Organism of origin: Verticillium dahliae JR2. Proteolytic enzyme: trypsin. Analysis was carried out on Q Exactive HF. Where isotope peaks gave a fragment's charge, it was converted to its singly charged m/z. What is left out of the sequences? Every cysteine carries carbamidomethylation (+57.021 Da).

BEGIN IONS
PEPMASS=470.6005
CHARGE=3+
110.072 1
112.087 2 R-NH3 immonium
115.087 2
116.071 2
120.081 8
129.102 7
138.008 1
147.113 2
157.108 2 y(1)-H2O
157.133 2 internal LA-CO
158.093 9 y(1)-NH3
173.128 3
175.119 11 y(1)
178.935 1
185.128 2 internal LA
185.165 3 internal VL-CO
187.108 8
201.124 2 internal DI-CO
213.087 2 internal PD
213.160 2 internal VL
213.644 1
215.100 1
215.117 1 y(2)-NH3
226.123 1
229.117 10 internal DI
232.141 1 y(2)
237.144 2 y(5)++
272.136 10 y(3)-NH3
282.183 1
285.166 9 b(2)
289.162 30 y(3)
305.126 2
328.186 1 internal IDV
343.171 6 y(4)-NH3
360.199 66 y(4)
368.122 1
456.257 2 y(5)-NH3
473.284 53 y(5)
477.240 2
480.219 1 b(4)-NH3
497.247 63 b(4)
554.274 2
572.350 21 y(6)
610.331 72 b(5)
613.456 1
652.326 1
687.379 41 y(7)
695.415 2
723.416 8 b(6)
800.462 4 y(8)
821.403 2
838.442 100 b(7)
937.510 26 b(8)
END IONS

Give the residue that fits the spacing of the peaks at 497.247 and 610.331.
Measured gap 113.084 versus residue mass 113.084: a match to leucine or isoleucine (L/I).

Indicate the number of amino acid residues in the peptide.
Residues: 13.

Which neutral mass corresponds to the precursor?
Take the m/z, subtract 1.00728, multiply what remains by 3, and you get 1408.780 Da.

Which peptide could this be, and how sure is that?
RQPDIIDVLAGGR
Match confidence: almost certain, 99%

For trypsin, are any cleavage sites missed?
Yes: after R1 (1 in all).